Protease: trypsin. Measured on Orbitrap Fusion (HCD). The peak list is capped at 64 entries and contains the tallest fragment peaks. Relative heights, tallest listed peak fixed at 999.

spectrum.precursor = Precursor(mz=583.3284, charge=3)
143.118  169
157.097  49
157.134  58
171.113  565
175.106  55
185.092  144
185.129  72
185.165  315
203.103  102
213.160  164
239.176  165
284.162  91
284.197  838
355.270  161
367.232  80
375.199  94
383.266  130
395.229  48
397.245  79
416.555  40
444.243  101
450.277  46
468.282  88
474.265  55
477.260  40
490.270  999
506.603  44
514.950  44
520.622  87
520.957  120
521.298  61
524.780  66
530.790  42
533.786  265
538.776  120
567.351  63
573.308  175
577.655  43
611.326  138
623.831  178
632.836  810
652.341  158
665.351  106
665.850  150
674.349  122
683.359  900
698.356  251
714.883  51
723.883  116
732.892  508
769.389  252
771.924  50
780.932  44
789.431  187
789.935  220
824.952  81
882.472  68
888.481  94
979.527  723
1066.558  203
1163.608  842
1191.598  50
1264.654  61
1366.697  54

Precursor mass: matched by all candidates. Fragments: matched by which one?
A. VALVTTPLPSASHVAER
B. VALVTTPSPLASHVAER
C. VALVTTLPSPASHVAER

B

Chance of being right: 99%
Fragment assignments:
- 143.118: a2
- 157.097: int PS-28
- 157.134: int AL-28
- 171.113: b2
- 175.106: int TT-28
- 185.092: int PS
- 185.129: int AL
- 185.165: int LV-28
- 203.103: int TT
- 213.160: int LV
- 284.197: b3
- 355.270: a4
- 375.199: y3
- 383.266: b4
- 395.229: int PSPL
- 474.265: y4
- 490.270: y9(2+)
- 524.780: y10-18(2+)
- 533.786: y10(2+)
- 567.351: b6-18
- 573.308: y11-18(2+)
- 577.655: precursor-17(3+)
- 611.326: y5
- 623.831: y12-18(2+)
- 632.836: y12(2+)
- 674.349: y13-18(2+)
- 683.359: y13(2+)
- 698.356: y6
- 723.883: y14-18(2+)
- 732.892: y14(2+)
- 769.389: y7
- 780.932: y15-17(2+)
- 789.431: y15(2+)
- 789.935: y15(2+) iso1
- 824.952: y16(2+)
- 882.472: y8
- 979.527: y9
- 1066.558: y10
- 1163.608: y11
- 1264.654: y12